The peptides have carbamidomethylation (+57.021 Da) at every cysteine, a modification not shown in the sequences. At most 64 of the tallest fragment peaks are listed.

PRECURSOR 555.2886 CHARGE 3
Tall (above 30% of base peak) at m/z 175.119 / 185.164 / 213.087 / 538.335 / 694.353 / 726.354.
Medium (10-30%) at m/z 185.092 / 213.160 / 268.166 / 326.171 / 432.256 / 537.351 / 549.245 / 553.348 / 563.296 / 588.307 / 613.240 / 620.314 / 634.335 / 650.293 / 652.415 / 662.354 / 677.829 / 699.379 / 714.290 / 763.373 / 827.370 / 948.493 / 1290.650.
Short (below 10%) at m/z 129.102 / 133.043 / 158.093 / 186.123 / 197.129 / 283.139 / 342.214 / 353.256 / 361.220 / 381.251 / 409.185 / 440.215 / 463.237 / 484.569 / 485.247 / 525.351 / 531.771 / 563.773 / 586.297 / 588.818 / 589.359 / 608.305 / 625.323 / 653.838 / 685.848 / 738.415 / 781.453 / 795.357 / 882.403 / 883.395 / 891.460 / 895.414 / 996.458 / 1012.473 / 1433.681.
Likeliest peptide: VIPDLNGKLTGM(ox)SM(ox)R (secure, 99%)
Mods: oxidation on M12 and oxidation on M14; Precursor mass error: +0.4 ppm; Bonds covered: 10 of 14; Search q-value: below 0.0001; Protein: Glyceraldehyde-3-phosphate dehydrogenase (GPD, Q8WZN0); Position in protein: 219-233; Taxon: Sordaria macrospora; Stretches of unproven order: V1-I2, G7-K8, G11-M12, S13-M14
Peaks accounted for: y1-NH3 = 158.093, y1 = 175.119, a2 = 185.164, b2 = 213.160, internal IPD = 326.171, y3 = 409.185, internal PDLN = 440.215, y13+++ = 484.569, y10-CH4SO++ = 531.771, y5-CH4SO = 549.245, y10++ = 563.773, y5 = 613.240, y11++ = 620.314, y6-CH4SO = 650.293, y12++ = 677.829, y13-CH4SO++ = 694.353, y6 = 714.290, y13++ = 726.354, y7-CH4SO = 763.373, y7 = 827.370, y9-CH4SO = 948.493, y9 = 1012.473, y12-CH4SO = 1290.650, y13-H2O = 1433.681
Probably mixed in: RPVSIVESCAMASVR, 3+, precursor 554.62. Ions: y3 = 361.220, y4 = 432.256, b5 = 553.348, y5 = 563.296, y6 = 634.335, b6 = 652.415, b7 = 781.453

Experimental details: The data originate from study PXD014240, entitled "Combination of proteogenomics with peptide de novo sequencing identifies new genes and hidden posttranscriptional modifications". This sample is of Sordaria macrospora origin. Experimental condition: strain: R19027 (wild type); genotype: wild type; genome: PRJNA391581; material: mycelium; time: 7 days; medium: BMM liquid medium; method: trypsin digestion, pH 8. The digest was prepared with trypsin.